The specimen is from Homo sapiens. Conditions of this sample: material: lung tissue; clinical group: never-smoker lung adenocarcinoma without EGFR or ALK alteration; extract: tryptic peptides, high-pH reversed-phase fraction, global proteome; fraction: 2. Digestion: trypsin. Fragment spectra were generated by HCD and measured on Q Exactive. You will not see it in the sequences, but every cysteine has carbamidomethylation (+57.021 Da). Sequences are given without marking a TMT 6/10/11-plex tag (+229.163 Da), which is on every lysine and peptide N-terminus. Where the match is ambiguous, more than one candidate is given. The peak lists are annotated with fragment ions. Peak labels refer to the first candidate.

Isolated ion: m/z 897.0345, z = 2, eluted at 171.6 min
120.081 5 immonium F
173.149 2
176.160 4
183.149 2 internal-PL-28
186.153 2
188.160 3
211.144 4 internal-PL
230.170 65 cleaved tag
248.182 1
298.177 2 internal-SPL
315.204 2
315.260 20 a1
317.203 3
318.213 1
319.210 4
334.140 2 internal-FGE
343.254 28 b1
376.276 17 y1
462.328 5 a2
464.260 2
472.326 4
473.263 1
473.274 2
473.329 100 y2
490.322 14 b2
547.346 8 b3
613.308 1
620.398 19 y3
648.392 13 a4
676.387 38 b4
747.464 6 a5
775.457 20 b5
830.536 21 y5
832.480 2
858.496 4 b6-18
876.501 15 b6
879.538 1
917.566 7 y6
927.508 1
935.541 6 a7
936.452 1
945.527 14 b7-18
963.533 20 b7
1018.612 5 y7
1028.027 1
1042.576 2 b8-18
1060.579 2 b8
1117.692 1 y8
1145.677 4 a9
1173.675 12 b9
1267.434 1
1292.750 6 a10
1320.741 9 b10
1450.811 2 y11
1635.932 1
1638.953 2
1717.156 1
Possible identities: {"LFGEVTSPLFPK": "99%"}
Formula: C81[13C]8H139N15[15N]2O21
Theoretical neutral mass: 1792.0541 Da
Explained intensity: 92%
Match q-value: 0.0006
Neutral mass: 1792.054 Da